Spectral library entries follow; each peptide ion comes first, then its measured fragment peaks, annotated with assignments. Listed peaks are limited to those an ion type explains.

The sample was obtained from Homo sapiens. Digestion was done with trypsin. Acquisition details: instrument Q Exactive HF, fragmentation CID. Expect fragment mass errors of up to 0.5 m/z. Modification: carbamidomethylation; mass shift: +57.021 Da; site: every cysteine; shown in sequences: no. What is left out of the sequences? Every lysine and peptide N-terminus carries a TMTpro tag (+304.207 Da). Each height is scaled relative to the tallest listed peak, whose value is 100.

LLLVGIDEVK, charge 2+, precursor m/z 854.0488
418.2	67	b1
451.3	81	y1
531.3	50	b2
644.4	43	b3
662.3	55	y3-NH3
679.4	35	y3
743.5	65	b4
794.5	37	y4
844.9	81	parent-H2O^2+
913.7	59	b6
964.5	100	y6
1063.6	59	y7
1176.7	40	y8
ID confidence: 99%